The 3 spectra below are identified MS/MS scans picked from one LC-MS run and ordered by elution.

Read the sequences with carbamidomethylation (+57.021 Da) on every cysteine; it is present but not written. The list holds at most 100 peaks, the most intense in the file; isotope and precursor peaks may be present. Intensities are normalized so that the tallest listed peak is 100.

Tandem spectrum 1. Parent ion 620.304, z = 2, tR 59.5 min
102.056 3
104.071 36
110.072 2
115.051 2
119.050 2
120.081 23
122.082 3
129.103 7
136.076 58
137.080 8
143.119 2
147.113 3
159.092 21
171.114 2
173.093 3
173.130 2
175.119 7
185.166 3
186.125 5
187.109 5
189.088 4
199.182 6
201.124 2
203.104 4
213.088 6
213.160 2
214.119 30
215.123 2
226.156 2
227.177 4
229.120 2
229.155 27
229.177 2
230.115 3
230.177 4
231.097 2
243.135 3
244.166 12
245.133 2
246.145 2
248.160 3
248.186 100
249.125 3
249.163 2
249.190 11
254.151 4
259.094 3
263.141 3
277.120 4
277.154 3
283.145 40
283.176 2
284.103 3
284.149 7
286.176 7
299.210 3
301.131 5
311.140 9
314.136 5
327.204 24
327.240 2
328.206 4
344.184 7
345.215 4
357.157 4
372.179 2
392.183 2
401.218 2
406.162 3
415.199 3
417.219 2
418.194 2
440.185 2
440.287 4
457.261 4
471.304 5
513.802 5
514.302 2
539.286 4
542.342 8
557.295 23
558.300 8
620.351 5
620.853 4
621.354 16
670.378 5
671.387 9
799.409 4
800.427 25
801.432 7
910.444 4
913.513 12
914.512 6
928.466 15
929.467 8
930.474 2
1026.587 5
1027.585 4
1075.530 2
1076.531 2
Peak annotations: immonium E 102.056; immonium F 120.081; y1-H2O 129.103; immonium Y 136.076; immonium Y isotope 137.080; y1 147.113; y2-H2O 226.156; y2 244.166; a2 283.145; a2 isotope 284.149; b2 311.140; PDT internal 314.136; y3-H2O 327.204; y3-H2O isotope 328.206; y3 345.215; EEI internal 372.179; FEE internal 406.162; b3 440.185; y5-H2O 539.286; y5 557.295; y5 isotope 558.300; y6 670.378; y6 isotope 671.387; y8 928.466; y8 isotope 929.467; y8 2nd isotope 930.474; y9 1075.530; y9 isotope 1076.531
Rank 1: YFEEIPDTPK picked at isotope +1 [near certain, 99%]
Mods: none | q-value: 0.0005

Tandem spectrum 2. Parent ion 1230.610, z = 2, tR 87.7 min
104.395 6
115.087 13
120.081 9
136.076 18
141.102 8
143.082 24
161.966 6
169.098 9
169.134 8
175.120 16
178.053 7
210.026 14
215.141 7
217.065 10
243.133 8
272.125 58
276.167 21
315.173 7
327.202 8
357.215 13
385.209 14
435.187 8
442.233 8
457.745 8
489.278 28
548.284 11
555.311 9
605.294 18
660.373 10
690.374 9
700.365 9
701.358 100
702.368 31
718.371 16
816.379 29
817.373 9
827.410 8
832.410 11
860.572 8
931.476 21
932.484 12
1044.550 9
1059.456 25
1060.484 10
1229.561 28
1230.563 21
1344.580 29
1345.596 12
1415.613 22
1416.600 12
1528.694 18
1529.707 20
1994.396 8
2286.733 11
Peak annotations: a2 115.087; immonium Y 136.076; b2 143.082; y1 175.120; EI internal 243.133; b3 272.125; y2 276.167; LNV internal 327.202; a4 357.215; b4 385.209; y4 489.278; b6 605.294; b7-H2O 700.365; y6 701.358; b7 718.371; y7 816.379; b8 832.410; b9 931.476; b9 isotope 932.484; b10 1044.550; y9 1059.456; y12 1344.580; y13 1415.613; y14 1528.694; y14 isotope 1529.707
Rank 1: AAEIYGLNVLADGIQDDPDNVTR picked at isotope +1 [near certain, 99%]
Mods: none | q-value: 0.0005

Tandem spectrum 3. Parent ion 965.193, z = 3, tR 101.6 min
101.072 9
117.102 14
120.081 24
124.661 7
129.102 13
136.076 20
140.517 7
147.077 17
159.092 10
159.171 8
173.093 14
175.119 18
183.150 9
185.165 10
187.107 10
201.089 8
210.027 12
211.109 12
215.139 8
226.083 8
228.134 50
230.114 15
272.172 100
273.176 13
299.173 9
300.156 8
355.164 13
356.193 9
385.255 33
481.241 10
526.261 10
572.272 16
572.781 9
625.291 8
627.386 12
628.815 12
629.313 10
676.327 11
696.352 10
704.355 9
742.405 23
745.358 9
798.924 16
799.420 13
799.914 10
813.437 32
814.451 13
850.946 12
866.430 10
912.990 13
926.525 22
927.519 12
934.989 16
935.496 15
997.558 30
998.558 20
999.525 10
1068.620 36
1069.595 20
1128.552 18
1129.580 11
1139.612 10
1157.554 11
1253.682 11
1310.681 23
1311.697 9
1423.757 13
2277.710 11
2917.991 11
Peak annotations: immonium Q 101.072; immonium F 120.081; AE-CO internal 173.093; y1 175.119; AE internal 201.089; b2-NH3 211.109; b2 228.134; y2 272.172; y2 isotope 273.176; LAD internal 300.156; LGNA internal 356.193; y3 385.255; y5 627.386; y6 742.405; y7 813.437; y8 926.525; y9 997.558; y9 isotope 998.558; y10 1068.620; y12 1253.682; y13 1310.681
Rank 1: VQPAESFQQQLVILGNAAALADELLPR picked at isotope +2 [very likely, 90%]
Mods: none | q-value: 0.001 | Species: Marchantia polymorpha

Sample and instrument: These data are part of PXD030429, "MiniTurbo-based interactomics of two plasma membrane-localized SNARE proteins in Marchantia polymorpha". The sample was prepared from Marchantia polymorpha. The study sets up miniTurbo-based proximity biotin labelling in the liverwort Marchantia polymorpha, using the plasma membrane SNARE proteins MpSYP12A and MpSYP13B as baits. Streptavidin pulldowns are compared with a Myc co-immunoprecipitation approach to identify candidate interactors of each SNARE. Enzyme used for proteolysis: trypsin. Precursors were fragmented using HCD; instrument: Q Exactive.